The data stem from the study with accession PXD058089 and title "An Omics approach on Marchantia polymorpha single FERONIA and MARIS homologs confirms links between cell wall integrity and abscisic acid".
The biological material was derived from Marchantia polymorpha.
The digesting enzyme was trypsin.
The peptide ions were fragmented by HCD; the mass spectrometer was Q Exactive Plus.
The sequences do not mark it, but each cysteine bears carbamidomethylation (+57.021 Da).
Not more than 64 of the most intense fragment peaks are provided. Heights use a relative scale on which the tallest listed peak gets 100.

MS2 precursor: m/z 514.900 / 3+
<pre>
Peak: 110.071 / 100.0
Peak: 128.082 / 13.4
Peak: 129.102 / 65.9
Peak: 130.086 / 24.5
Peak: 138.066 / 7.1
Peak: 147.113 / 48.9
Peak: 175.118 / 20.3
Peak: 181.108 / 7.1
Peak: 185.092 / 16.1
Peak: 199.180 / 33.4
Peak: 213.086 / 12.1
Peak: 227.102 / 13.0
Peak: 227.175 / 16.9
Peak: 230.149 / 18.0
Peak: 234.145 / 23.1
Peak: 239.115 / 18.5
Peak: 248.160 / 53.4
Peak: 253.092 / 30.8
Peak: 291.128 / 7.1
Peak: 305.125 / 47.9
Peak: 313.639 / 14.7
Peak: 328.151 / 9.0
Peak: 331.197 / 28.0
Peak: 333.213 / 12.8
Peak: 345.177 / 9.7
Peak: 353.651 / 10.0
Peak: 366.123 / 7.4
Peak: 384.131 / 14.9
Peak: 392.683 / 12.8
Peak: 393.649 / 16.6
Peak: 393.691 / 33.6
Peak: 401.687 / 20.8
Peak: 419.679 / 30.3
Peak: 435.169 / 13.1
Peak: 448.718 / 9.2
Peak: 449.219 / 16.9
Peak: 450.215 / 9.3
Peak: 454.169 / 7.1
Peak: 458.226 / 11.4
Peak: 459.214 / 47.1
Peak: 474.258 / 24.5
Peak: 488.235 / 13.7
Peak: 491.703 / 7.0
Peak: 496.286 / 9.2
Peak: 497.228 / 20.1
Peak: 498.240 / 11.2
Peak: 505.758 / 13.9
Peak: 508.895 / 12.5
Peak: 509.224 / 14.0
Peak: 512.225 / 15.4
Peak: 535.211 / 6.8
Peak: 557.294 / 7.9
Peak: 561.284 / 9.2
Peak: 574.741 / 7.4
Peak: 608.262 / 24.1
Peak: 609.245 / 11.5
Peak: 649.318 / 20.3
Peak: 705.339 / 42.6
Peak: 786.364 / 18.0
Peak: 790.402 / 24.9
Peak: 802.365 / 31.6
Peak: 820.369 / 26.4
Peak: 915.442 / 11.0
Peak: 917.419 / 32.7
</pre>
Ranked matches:
  HDMKNPDGSSPETK (99%)
Elemental formula: C62H99N19O25S | Intensity explained: 64% | Bond coverage: 10 of 13 | Order taken from the database: H1-D2, G8-S9, P11-E12
Annotated peaks: 147.113 y(1) | 248.160 y(2) | 474.258 y(4) | 561.284 y(5) | 705.339 y(7) | 820.369 y(8) | 917.419 y(9) | 459.214 y(9)^2+ | 253.092 b(2) | 384.131 b(3) | 512.225 b(4) | 313.639 b(5)^2+ | 419.679 b(7)^2+ | 491.703 b(9)^2+ | 129.102 y(1)-18 | 130.086 y(1)-17 | 230.149 y(2)-18 | 802.365 y(8)-18 | 401.687 y(8)-18^2+ | 366.123 b(3)-18 | 608.262 b(5)-18 | 609.245 b(5)-17 | 305.125 b(5)-17^2+ | 353.651 b(6)-17^2+ | 574.741 b(11)-18^2+ | 508.895 precursor-18^3+ | 509.224 precursor-17^3+ | 185.092 internal SP | 213.086 internal PD | 227.102 internal PE | 328.151 internal PET | 110.071 imm. H